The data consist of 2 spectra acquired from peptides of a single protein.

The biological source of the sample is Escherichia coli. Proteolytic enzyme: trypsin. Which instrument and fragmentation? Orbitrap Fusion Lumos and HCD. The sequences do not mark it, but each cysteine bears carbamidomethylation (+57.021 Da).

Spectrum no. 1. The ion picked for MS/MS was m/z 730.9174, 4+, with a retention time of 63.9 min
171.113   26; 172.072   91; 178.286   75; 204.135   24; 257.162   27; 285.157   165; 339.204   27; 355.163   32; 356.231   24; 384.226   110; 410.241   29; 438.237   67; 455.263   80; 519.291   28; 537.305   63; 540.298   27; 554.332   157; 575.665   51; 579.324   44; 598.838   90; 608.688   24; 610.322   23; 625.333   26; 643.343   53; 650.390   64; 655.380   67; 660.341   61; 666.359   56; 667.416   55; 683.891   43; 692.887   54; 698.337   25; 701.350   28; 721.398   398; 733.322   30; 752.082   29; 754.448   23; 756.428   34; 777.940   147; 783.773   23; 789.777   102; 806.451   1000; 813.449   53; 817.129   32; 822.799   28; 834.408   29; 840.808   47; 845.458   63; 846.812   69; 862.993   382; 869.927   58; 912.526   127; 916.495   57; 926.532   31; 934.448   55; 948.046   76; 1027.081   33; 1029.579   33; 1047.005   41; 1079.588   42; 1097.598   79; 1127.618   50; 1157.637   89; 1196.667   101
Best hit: GNLVAVISNGTAVLGLGNIGALAGKPVMEGK (confident)
Fragment matches:
- 204.135: y2
- 660.341: y6
- 845.458: y8
- 916.495: y9
- 1029.579: y10
- 1157.637: y12
- 579.324: y12^2
- 692.887: y14^2
- 721.398: y15^2
- 777.940: y16^2
- 806.451: y17^2
- 862.993: y18^2
- 575.665: y18^3
- 912.526: y19^2
- 608.688: y19^3
- 948.046: y20^2
- 1027.081: y22^2
- 1127.618: y24^2
- 752.082: y24^3
- 789.777: y25^3
- 822.799: y26^3
- 172.072: b2
- 285.157: b3
- 384.226: b4
- 455.263: b5
- 554.332: b6
- 667.416: b7
- 754.448: b8
- 1097.598: b12
- 1196.667: b13
- 438.237: b5-17
- 537.305: b6-17
- 650.390: b7-17
- 1079.588: b12-18
- 257.162: a3
- 356.231: a4
- 171.113: int. VA

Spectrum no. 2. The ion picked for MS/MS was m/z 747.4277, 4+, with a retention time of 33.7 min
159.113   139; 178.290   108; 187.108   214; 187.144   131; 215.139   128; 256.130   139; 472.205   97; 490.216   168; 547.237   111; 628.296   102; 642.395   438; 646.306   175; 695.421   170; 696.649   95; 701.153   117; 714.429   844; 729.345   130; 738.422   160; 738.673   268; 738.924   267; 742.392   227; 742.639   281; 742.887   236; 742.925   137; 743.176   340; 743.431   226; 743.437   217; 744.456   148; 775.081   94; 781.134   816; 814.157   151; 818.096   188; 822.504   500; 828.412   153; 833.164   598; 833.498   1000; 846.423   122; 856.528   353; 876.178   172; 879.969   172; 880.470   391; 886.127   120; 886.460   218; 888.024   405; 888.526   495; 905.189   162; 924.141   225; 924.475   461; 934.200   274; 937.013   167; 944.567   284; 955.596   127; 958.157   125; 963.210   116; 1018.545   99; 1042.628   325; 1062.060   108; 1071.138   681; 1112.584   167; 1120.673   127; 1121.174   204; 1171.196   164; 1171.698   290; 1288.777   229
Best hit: VSSSEGVTVGPVLMGVAKPVHVLTPIASVR (confident)
Fragment matches:
- 642.395: y6
- 743.437: y7
- 856.528: y8
- 955.596: y9
- 1288.777: y12
- 744.456: y14^2
- 822.504: y16^2
- 888.024: y17^2
- 944.567: y18^2
- 1042.628: y20^2
- 695.421: y20^3
- 1071.138: y21^2
- 714.429: y21^3
- 1120.673: y22^2
- 1171.196: y23^2
- 781.134: y23^3
- 814.157: y24^3
- 833.164: y25^3
- 876.178: y26^3
- 905.189: y27^3
- 934.200: y28^3
- 963.210: y29^3
- 187.108: b2
- 490.216: b5
- 547.237: b6
- 646.306: b7
- 846.423: b9
- 256.130: b3-18
- 472.205: b5-18
- 628.296: b7-18
- 729.345: b8-18
- 828.412: b9-18
- 159.113: a2
- 742.925: p-18^4
- 743.176: p-17^4
- 187.144: int. LT-28
- 215.139: int. LT
- 743.431: p-17^4 iso1
- 833.498: y25^3 iso1
- 888.526: y17^2 iso1
- 1121.174: y22^2 iso1
- 1171.698: y23^2 iso1

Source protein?
NADP-dependent malic enzyme (maeB, P76558).

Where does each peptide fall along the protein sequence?
GNLVAVISNGTAVLGLGNIGALAGKPVMEGK (64-94), VSSSEGVTVGPVLMGVAKPVHVLTPIASVR (712-741).

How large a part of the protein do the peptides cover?
Residues covered: 61; residues in the protein: 759; coverage: 8%.